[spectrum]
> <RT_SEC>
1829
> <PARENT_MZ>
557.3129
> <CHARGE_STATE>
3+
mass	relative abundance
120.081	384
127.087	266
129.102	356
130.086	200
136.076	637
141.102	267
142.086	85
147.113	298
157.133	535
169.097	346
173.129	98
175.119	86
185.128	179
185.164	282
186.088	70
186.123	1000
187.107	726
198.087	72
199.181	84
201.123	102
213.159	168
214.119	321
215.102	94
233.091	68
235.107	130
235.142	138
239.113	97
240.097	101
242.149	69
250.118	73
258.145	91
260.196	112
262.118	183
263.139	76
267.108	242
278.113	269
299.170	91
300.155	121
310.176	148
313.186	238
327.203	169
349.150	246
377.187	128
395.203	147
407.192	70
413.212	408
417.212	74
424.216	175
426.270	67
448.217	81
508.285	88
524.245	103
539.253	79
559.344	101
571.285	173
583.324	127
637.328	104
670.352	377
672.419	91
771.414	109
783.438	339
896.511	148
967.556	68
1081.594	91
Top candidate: NVIVYNAIISGIHEK (almost certain, 99%)
Modifications: none
Matched intensity: 44%
Backbone bonds with an ion: 11 of 14
Organism: Plasmodium falciparum
Fragment assignments: y1-H2O at 129.102, y1-NH3 at 130.086, imm. Y at 136.076, y1 at 147.113, a2 at 186.123, b2 at 214.119, y2-H2O at 258.145, int(NAI) at 299.170, b3-NH3 at 310.176, b3 at 327.203, int(YNA) at 349.150, y3-H2O at 395.203, y3 at 413.212, b4 at 426.270, int(VYNA) at 448.217, y4-H2O at 508.285, y5 at 583.324, y6 at 670.352, y7 at 783.438, y8 at 896.511, y9 at 967.556, y10 at 1081.594

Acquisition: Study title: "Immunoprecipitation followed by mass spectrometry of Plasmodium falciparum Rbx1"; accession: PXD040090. Sampled organism(s): Plasmodium falciparum 3D7. Parasite lysates (NP-40) immunoprecipitated with Myc-Trap beads; eluates stacked on SDS-PAGE, in-gel trypsin digestion; LC-MS/MS on Q Exactive HF with HCD fragmentation. Conditions of this sample: genotype: episomal PfRbx1-myc expression; treatment: Myc-Trap immunoprecipitation; extract: anti-Myc immunoprecipitate eluate. Enzyme used for proteolysis: trypsin. Setup: Q Exactive HF, HCD.